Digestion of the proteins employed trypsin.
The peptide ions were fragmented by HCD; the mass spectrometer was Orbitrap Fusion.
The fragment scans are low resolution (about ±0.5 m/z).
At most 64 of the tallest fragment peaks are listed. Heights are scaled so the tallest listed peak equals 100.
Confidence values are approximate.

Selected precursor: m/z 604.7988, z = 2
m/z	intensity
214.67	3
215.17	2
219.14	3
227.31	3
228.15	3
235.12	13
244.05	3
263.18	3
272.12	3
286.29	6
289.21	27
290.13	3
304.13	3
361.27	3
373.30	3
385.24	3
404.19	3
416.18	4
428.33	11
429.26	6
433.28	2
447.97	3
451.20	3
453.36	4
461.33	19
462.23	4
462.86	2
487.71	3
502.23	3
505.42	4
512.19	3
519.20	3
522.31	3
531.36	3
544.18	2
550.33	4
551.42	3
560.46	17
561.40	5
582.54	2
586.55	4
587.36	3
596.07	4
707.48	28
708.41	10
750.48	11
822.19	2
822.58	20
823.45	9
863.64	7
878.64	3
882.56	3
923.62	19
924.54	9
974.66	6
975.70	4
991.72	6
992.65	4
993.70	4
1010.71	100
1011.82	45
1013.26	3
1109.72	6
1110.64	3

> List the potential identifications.
VVSTDFVGDNR
Reliability: very strong, 99%
Also possible: n/a

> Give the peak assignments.
y2 (289.21) | y4 (461.33) | y5 (560.46) | y6 (707.48) | y7 (822.58) | y8 (923.62) | y9 (1010.71) | y10 (1109.72) | b3 (286.29) | y4 M+1 (462.23) | y5 M+1 (561.40) | y6 M+1 (708.41) | y7 M+1 (823.45) | y8 M+1 (924.54) | y9 M+1 (1011.82) | y10 M+1 (1110.64)

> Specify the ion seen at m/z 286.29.
m/z 286.29, ion b3, the first 3 residues (VVS), charge 1+.

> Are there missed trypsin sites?
Missed cleavages: none.

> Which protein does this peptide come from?
Glyceraldehyde-3-phosphate dehydrogenase GAPC2, cytosolic (GAPC2, Q9FX54), residues 285 to 295 (not unique: other genes encoding it, 7).